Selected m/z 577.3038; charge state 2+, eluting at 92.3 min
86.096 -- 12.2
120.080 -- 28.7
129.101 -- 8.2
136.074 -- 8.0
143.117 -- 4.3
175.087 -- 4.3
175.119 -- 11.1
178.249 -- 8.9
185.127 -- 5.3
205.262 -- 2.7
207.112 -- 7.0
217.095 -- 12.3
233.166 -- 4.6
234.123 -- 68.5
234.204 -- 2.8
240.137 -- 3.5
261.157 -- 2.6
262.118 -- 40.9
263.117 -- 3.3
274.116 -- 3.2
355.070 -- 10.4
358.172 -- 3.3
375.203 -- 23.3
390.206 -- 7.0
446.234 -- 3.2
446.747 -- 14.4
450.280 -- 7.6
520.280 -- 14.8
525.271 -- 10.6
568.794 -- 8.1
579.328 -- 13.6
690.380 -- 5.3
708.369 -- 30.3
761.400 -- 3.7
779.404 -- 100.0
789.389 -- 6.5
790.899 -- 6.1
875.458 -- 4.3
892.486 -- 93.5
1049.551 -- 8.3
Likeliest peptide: NFLAEEFKR
Estimated confidence: almost certain, 99%
Theoretical neutral mass: 1152.5928 Da; Bond coverage: 7 of 8; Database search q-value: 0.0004; Neutral mass: 1152.593 Da; Peptide ends: one end was not made by the enzyme
Peak assignments:
779.404 → y6
892.486 → y7
234.123 → a2
262.118 → b2
708.369 → y5
120.080 → imm(F)
375.203 → b3
520.280 → y8^2+
446.747 → y7^2+
579.328 → y4
86.096 → imm(L/I)
175.119 → y1
568.794 → precursor-NH3^2+
450.280 → y3
390.206 → y6^2+
185.127 → int LA
233.166 → int FL-CO
875.458 → y7-NH3
761.400 → y6-H2O
358.172 → b3-NH3
446.234 → b4
261.157 → int FL

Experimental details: Recorded for this sample: organism: Saccharomyces cerevisiae. enzyme=trypsin. Precursors were fragmented using HCD.